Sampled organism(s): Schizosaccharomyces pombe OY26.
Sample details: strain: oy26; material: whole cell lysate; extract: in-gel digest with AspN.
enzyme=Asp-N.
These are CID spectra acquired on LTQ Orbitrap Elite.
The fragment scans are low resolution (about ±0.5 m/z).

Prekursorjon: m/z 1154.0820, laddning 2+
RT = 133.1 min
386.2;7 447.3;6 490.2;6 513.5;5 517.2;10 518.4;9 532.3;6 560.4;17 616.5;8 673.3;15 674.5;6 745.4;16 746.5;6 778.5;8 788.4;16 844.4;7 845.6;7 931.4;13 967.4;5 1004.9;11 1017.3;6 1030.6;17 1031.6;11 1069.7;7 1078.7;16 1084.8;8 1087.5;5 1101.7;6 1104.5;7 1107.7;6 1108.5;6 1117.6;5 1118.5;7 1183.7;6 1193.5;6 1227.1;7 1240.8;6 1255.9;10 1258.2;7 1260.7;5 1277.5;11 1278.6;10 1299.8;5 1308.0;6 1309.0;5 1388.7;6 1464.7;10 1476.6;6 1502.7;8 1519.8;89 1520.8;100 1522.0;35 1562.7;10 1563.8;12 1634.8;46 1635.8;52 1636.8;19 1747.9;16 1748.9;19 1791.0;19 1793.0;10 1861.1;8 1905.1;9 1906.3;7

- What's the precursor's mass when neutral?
  A neutral mass of 2306.149 Da follows from (m/z − 1.00728) × 2.

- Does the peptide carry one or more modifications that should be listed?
  None to report.

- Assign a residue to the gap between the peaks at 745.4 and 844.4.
  The distance between the peaks is 99.0, which fits the residue mass of valine (V), 99.1.

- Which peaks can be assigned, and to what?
  y4 517.2
y5 616.5
y6 745.4
y7 844.4
y8 1030.6
y9 1193.5
y12 1519.8
y13 1634.8
y14 1747.9
y15 1861.1
y15++ 931.4
y16++ 1004.9
b4 447.3
b5 560.4
b6 673.3
b7 788.4
b11 1277.5
b13 1562.7
b15 1791.0
y3-H2O 386.2
y12-NH3 1502.7
b11-NH3 1260.7
a5 532.3
b6 isotope 674.5
y6 isotope 746.5
y8 isotope 1031.6
b11 isotope 1278.6
y12 isotope 1520.8
b13 isotope 1563.8
y13 isotope 1635.8
y14 isotope 1748.9

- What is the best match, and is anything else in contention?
  DIAFLLDPDNYWVEVIEQK (99%)

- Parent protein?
  Lactoylglutathione lyase (glo1, Q09751), residues 284 to 302.

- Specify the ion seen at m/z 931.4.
  m/z: 931.4 | Ion: y15++ | Description: the last 15 residues (LLDPDNYWVEVIEQK), charge 2+